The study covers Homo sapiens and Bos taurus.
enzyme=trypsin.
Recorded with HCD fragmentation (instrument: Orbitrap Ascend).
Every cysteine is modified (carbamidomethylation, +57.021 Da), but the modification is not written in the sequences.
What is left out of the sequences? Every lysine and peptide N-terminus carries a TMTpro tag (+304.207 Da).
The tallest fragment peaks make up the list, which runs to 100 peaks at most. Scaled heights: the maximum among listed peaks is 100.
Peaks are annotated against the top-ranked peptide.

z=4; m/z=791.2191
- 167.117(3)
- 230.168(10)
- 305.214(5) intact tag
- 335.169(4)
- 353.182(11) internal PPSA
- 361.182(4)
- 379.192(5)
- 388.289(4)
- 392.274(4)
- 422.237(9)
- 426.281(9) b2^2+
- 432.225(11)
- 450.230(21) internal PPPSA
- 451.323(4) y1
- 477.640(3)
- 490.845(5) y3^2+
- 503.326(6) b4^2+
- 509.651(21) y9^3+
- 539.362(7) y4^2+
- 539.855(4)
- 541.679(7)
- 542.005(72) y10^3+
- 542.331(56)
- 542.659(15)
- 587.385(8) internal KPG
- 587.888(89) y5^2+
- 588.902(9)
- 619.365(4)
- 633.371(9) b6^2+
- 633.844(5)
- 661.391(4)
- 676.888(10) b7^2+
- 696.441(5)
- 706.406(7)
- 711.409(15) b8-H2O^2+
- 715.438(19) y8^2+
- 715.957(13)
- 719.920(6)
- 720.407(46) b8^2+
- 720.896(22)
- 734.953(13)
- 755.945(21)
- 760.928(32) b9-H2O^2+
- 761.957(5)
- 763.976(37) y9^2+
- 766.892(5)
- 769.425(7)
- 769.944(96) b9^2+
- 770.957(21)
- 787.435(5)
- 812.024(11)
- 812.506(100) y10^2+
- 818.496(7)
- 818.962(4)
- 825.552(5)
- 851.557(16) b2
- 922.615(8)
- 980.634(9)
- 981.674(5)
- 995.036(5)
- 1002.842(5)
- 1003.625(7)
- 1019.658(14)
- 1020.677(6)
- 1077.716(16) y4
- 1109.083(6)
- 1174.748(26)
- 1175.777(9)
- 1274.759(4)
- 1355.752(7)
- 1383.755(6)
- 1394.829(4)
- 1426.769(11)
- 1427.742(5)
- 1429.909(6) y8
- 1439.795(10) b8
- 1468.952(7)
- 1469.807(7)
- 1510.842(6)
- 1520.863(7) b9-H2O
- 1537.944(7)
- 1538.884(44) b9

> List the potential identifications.
NKPGPYSSVPPPSAPPPKK
Certainty: 0.99